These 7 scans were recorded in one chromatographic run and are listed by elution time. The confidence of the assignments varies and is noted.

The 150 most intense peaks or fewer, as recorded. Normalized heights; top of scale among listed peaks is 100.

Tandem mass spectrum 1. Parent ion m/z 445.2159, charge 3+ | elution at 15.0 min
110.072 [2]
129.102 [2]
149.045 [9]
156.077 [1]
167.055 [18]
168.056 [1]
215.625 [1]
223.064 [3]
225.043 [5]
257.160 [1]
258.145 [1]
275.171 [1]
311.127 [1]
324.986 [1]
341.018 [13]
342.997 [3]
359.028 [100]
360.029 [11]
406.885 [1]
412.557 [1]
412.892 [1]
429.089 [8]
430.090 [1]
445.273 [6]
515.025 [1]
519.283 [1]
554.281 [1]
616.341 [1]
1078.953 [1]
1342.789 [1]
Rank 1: none found

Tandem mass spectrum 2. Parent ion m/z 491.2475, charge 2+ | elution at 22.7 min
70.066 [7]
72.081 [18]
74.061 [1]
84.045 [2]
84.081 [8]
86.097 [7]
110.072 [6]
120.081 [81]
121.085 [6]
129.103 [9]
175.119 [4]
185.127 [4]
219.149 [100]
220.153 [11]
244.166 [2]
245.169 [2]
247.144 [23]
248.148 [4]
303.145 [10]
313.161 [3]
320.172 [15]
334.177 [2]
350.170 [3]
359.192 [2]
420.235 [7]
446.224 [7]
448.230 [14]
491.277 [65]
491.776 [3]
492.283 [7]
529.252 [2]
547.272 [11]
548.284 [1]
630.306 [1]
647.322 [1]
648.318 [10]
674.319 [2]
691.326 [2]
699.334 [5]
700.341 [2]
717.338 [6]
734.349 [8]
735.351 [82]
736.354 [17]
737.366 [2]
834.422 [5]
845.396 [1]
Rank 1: no peptide assigned

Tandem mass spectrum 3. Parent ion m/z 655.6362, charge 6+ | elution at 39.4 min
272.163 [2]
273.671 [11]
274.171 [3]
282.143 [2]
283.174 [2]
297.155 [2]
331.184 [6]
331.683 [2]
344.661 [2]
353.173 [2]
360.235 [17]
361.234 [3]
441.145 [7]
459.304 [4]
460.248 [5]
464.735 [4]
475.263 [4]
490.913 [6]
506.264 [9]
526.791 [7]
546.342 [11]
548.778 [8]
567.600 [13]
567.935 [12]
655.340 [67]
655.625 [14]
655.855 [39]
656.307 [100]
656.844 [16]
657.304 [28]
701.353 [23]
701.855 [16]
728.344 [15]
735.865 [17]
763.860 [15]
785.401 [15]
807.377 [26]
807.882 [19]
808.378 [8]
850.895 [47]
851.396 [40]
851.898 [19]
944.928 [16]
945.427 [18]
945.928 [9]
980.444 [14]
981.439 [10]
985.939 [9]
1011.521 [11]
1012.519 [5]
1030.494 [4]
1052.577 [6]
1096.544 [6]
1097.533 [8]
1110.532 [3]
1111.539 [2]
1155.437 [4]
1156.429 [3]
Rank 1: unidentified

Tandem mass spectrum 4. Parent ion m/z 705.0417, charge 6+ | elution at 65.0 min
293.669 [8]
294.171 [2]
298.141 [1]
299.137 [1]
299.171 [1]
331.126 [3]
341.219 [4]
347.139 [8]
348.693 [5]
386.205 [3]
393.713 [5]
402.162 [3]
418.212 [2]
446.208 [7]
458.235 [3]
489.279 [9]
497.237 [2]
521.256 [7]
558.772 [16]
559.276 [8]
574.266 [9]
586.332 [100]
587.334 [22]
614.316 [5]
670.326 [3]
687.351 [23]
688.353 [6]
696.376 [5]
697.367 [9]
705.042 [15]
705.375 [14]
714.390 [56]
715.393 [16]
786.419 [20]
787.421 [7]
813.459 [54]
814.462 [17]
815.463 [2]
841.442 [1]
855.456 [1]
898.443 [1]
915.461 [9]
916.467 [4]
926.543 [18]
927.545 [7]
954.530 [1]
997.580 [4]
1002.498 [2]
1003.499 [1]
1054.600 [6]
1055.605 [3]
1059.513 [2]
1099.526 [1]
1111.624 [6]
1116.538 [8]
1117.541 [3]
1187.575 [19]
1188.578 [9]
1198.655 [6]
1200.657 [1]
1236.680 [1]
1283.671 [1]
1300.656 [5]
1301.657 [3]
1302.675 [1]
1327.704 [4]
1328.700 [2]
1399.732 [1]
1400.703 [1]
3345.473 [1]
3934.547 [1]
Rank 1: no reliable match

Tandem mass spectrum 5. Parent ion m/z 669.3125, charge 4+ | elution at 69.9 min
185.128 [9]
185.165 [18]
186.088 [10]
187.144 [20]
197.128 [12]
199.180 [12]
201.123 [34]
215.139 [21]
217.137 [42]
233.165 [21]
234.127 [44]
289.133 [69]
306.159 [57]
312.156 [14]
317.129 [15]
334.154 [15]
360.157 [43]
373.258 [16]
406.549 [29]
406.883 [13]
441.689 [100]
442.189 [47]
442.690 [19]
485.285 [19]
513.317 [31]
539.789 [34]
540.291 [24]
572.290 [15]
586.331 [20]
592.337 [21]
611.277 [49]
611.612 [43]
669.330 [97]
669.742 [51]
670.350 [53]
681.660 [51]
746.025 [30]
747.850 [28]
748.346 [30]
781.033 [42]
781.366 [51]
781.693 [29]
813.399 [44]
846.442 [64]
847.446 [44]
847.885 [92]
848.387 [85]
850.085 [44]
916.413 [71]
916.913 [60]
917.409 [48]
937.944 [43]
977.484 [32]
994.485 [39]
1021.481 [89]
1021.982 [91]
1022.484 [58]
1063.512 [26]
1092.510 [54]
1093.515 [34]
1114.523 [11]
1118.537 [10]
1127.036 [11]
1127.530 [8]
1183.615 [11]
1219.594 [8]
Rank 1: none found

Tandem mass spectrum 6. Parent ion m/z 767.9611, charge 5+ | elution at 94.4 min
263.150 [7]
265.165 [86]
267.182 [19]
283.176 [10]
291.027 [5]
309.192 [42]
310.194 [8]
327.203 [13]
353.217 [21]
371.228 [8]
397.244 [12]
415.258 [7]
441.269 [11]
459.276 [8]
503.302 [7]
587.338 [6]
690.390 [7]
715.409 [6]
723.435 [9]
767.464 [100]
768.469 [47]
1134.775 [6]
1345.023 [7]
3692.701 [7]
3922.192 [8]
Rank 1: no reliable match

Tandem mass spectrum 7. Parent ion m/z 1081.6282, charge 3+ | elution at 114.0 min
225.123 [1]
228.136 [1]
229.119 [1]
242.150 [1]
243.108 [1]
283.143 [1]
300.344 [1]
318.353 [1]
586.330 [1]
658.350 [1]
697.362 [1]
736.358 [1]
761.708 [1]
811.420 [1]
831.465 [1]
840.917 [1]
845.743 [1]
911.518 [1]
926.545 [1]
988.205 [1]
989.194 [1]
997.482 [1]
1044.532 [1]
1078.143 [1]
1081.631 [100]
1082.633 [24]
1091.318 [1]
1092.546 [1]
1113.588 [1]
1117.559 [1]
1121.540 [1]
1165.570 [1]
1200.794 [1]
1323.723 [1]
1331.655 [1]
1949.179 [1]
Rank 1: unassigned

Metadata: The sample was sourced from Mus musculus. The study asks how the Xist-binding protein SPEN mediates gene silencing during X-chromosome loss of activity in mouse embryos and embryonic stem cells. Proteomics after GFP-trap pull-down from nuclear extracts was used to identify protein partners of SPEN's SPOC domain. Proteins were cut into peptides with trypsin. Mass spectrometer: Q Exactive HF-X. Fragmentation method: HCD.